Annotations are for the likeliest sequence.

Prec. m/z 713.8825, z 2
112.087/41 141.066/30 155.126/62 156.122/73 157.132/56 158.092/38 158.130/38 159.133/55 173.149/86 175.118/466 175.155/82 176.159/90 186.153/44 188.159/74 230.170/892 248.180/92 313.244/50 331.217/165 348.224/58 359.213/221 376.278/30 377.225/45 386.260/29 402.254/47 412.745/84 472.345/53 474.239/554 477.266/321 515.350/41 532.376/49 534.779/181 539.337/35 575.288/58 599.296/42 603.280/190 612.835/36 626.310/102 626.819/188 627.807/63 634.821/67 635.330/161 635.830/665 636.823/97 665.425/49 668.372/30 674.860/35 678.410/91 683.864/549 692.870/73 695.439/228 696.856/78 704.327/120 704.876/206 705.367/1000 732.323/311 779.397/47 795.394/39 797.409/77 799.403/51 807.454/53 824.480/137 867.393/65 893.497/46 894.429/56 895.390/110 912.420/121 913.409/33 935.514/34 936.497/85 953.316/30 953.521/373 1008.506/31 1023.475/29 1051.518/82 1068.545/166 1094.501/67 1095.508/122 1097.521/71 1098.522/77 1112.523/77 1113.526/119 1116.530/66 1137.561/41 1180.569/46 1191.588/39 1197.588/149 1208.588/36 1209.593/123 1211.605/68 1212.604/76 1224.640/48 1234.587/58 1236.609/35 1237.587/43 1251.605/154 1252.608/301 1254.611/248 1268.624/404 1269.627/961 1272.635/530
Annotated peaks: 175.118: y1+ +R | 532.376: y2+ +K[TMT6plex] | 695.439: y3+ +Y | 824.480: y4+ +E | 412.745: y4++ | 953.521: y5+ +E | 477.266: y5++ | 1068.545: y6+ +D | 534.779: y6++ | 359.213: b1+ +[TMT6plex]-E | 474.239: b2+ +D | 603.280: b3+ +E | 732.323: b4+ +E | 895.390: b5+ +Y | 626.819: b6++ +K[TMT6plex] | 158.092: y1-NH3+ | 515.350: y2-NH3+ | 678.410: y3-NH3+ | 807.454: y4-NH3+ | 935.514: y5-H2O+ | 936.497: y5-NH3+ | 1051.518: y6-NH3+ | 331.217: a1+ | 575.288: a3+ | 704.327: a4+ | 867.393: a5+ | 704.876: p-H2O++ | 705.367: p-NH3++ | 112.087: Imm-R-NH3 | 230.170: intact tag
First choice: [TMT6plex]-EDEEYK[TMT6plex]R
Confidence in the match: high, 99%
Modified residues: a TMT 6/10/11-plex tag on the N-terminus and a TMT 6/10/11-plex tag on K6; Formula: C56[13C]8H101N13[15N]2O21; Theoretical neutral mass: 1425.7506 Da; Error: -0.1 ppm; Order taken from the database: none

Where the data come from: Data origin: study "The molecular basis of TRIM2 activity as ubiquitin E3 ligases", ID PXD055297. Organisms in this study: Homo sapiens and Mus musculus. The protease here was trypsin. Fragmented by HCD.